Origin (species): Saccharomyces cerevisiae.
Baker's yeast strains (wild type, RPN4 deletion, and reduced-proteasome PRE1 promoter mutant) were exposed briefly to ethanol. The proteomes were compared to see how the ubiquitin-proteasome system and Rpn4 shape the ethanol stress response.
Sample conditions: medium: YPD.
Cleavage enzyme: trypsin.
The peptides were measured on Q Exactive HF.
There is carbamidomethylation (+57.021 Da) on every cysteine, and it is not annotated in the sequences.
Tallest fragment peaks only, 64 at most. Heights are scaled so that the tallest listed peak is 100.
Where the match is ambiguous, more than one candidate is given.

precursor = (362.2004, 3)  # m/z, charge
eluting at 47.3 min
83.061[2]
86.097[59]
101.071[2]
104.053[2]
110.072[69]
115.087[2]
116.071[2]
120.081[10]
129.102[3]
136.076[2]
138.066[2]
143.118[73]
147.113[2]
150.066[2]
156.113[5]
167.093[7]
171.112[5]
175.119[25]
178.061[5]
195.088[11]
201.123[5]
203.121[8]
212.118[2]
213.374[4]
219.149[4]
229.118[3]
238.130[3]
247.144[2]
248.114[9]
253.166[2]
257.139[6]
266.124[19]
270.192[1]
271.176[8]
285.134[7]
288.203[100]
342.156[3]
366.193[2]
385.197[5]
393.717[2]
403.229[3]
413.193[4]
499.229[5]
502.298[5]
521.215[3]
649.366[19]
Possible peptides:
  GIAGHFVDIR | very high, 99%
PTMs: none
Molecular formula: C49H77N15O13
Calculated monoisotopic mass: 1083.5825 Da
Share of listed intensity explained: 87%
Bond coverage: 7 of 9
Protein's organism: Saccharomyces cerevisiae
Precursor neutral mass: 1083.579 Da
Peptide ends: one end was not made by the enzyme
Explained peaks: 175.119 -> y1+ | 288.203 -> y2+ | 403.229 -> y3+ | 502.298 -> y4+ | 649.366 -> y5+ | 393.717 -> y6++ | 171.112 -> b2+ | 270.192 -> y2-H2O+ | 271.176 -> y2-NH3+ | 143.118 -> a2+ | 167.093 -> internal GH-CO | 195.088 -> internal GH | 201.123 -> internal DI-CO | 219.149 -> internal FV-CO | 229.118 -> internal DI | 247.144 -> internal FV | 257.139 -> internal HF-CO | 266.124 -> internal AGH | 285.134 -> internal HF | 342.156 -> internal GHF | 413.193 -> internal AGHF | 499.229 -> internal HFVD | 86.097 -> Imm-L/I | 110.072 -> Imm-H | 120.081 -> Imm-F